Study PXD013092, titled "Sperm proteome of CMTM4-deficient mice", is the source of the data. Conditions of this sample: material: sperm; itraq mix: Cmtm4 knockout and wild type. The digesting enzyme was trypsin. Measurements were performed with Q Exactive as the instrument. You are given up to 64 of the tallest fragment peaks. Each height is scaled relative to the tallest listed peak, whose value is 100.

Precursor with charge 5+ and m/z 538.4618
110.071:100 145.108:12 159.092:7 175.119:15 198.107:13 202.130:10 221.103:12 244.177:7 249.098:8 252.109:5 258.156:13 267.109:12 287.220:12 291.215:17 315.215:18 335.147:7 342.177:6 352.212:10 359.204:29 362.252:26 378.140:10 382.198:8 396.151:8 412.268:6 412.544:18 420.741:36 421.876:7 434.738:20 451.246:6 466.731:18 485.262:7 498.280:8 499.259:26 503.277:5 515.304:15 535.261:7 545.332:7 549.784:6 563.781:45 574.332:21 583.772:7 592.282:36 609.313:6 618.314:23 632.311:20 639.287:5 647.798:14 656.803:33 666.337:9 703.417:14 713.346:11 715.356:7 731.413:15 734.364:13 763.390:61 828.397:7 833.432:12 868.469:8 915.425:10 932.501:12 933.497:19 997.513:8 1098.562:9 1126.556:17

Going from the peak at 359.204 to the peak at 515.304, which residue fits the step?
A residue mass of 156.101, that of arginine (R), matches the observed gap of 156.100.

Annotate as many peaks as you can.
175.119 is y1+; 359.204 is y3+; 515.304 is y4+; 258.156 is y4++; 466.731 is y8++; 535.261 is y9++; 592.282 is y11++; 656.803 is y12++; 713.346 is y13++; 545.332 is b3+; 731.413 is b4+; 868.469 is b5+; 434.738 is b5++; 997.513 is b6+; 499.259 is b6++; 1126.556 is b7+; 563.781 is b7++; 632.311 is b8++; 421.876 is b8+++; 342.177 is y3-NH3+; 498.280 is y4-NH3+; 828.397 is y7-NH3+; 915.425 is y8-NH3+; 583.772 is y11-NH3++; 647.798 is y12-H2O++; 703.417 is a4+; 1098.562 is a7+; 249.098 is HE-H2O internal; 252.109 is GGH internal; 267.109 is HE internal; 378.140 is HEE-H2O internal; 396.151 is HEE internal; 110.071 is Imm-H; 159.092 is Imm-W; 145.108 is intact tag

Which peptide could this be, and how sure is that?
(+144.10)-RPFWHEEHIEGGHSNTDRPSR (99%)